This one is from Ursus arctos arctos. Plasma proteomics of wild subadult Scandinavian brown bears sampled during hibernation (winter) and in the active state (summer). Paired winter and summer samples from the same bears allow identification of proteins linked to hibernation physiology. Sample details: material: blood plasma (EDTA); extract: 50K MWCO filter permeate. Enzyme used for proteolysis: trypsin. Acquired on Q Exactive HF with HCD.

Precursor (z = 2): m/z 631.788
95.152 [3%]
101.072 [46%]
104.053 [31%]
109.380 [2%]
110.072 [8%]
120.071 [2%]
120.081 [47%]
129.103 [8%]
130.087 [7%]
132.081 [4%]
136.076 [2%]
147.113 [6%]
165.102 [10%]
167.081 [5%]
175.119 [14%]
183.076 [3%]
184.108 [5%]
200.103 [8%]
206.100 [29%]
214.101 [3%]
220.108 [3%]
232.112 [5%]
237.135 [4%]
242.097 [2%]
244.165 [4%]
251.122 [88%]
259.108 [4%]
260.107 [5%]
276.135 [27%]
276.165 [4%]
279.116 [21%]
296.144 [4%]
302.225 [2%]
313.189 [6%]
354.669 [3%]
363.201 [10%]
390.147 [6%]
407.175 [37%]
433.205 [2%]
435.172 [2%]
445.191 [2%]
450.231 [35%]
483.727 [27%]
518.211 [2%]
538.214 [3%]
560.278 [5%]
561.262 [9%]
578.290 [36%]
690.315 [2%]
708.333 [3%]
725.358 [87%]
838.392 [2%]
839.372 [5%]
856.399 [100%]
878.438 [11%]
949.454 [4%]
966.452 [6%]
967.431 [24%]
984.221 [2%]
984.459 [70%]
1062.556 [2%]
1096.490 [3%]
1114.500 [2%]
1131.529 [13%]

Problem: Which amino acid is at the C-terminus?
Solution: Arginine, i.e. R.

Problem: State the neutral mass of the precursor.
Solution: The neutral mass is 1261.561 Da, from (m/z − 1.00728) × 2.

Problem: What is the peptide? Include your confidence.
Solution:
1. MFQMFQSSTR 99%

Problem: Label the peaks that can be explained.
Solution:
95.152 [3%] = n/a
101.072 [46%] = imm. Q
104.053 [31%] = imm. M
109.380 [2%] = n/a
110.072 [8%] = n/a
120.071 [2%] = n/a
120.081 [47%] = imm. F
129.103 [8%] = n/a
130.087 [7%] = n/a
132.081 [4%] = n/a
136.076 [2%] = n/a
147.113 [6%] = n/a
165.102 [10%] = n/a
167.081 [5%] = n/a
175.119 [14%] = y1
183.076 [3%] = n/a
184.108 [5%] = n/a
200.103 [8%] = n/a
206.100 [29%] = n/a
214.101 [3%] = n/a
220.108 [3%] = n/a
232.112 [5%] = int. QM-CO
237.135 [4%] = n/a
242.097 [2%] = n/a
244.165 [4%] = n/a
251.122 [88%] = a2
259.108 [4%] = n/a
260.107 [5%] = int. QM
276.135 [27%] = int. FQ
276.165 [4%] = y2
279.116 [21%] = b2
296.144 [4%] = n/a
302.225 [2%] = n/a
313.189 [6%] = n/a
354.669 [3%] = y6-NH3 2+
363.201 [10%] = y3
390.147 [6%] = b3-NH3
407.175 [37%] = b3
433.205 [2%] = y4-NH3
435.172 [2%] = n/a
445.191 [2%] = n/a
450.231 [35%] = y4
483.727 [27%] = y8-H2O 2+
518.211 [2%] = n/a
538.214 [3%] = b4
560.278 [5%] = y5-H2O
561.262 [9%] = y5-NH3
578.290 [36%] = y5
690.315 [2%] = n/a
708.333 [3%] = y6-NH3
725.358 [87%] = y6
838.392 [2%] = y7-H2O
839.372 [5%] = y7-NH3
856.399 [100%] = y7
878.438 [11%] = n/a
949.454 [4%] = n/a
966.452 [6%] = y8-H2O
967.431 [24%] = y8-NH3
984.221 [2%] = n/a
984.459 [70%] = y8
1062.556 [2%] = n/a
1096.490 [3%] = n/a
1114.500 [2%] = y9-NH3
1131.529 [13%] = y9

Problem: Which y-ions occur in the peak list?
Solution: y1, y2, y3, y4, y5, y6, y7, y8 and y9.

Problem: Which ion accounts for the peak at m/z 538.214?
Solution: Ion b4 is the peak at m/z 538.214: the first 4 residues (MFQM), charge 1+.

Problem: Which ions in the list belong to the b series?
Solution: b2, b3 and b4.

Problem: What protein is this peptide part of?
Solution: Transferrin-like domain-containing protein (A0A452RUH2, Ursus americanus), residues 539 to 548 (other genes whose proteins hold it: 3).